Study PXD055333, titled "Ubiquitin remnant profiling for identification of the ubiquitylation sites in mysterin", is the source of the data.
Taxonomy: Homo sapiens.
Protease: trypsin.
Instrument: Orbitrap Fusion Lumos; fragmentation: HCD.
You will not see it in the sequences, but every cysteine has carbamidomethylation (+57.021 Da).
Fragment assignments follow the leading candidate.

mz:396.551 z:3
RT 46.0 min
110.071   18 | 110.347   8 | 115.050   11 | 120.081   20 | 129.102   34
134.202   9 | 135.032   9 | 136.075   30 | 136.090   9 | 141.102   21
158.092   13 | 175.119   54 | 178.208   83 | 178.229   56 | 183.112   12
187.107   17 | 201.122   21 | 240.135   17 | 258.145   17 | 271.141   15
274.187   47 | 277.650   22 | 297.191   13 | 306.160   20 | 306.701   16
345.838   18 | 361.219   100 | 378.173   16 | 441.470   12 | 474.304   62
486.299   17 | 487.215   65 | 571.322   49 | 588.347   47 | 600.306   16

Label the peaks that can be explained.
y3 361.219; b3 487.215; y4 474.304; y1 175.119; y5-NH3 571.322; y2 274.187; y5 588.347; internal LS 201.122; internal SV 187.107; y1-NH3 158.092; internal LS-H2O 183.112

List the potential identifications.
#1 K[GG]EDINLSVR (0.99)

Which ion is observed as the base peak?
The ion at m/z 361.219 is y3, corresponding to the last 3 residues (SVR), charge 1+.